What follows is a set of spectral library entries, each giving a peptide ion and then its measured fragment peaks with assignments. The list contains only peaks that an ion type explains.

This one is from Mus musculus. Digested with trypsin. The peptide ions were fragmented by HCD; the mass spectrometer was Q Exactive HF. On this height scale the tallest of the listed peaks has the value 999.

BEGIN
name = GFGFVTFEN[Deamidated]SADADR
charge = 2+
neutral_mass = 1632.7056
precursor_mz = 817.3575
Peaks
120.081(999) (imm(F))
175.118(759) (y1+)
177.102(289) (a2+)
205.097(298) (b2+)
262.118(308) (b3+)
304.166(66) (internal GFV)
361.184(331) (y3+)
634.276(397) (y6+)
749.310(257) (y7+)
878.358(88) (y8+)
1025.418(180) (y9+)
1126.465(495) (y10+)
1225.538(171) (y11+)
END
Certainty: 0.99

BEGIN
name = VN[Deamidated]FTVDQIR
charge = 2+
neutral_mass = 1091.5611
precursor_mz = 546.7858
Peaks
120.081(999) (imm(F))
158.092(98) (y1-NH3+)
173.128(78) (internal TV-CO)
175.119(453) (y1+)
183.112(60) (internal TV-H2O)
187.107(278) (a2+)
201.123(232) (internal TV)
215.102(319) (b2+)
221.128(134) (internal FT-CO)
231.114(83) (internal FT-H2O)
244.093(77) (internal DQ)
249.123(92) (internal FT)
271.174(60) (y2-NH3+)
288.202(87) (y2+)
416.261(348) (y3+)
445.207(63) (b4-H2O+)
531.283(381) (y4+)
630.353(563) (y5+)
731.402(578) (y6+)
878.471(474) (y7+)
993.499(315) (y8+)
END
Certainty: 0.99

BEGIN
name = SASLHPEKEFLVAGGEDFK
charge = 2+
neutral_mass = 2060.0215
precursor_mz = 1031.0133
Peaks
120.081(229) (imm(F))
129.102(500) (y1-H2O+)
130.086(122) (y1-NH3+)
147.112(284) (y1+)
159.076(80) (b2+)
228.097(88) (b3-H2O+)
246.107(262) (b3+)
294.181(484) (y2+)
341.182(78) (b4-H2O+)
409.205(89) (y3+)
468.254(789) (a5+)
478.238(98) (b5-H2O+)
496.249(841) (b5+)
652.290(250) (y6+)
723.328(475) (y7+)
822.402(134) (y8+)
935.487(74) (y9+)
1338.709(72) (b12+)
1339.685(116) (y12+)
1565.780(999) (y14+)
END
Certainty: 0.99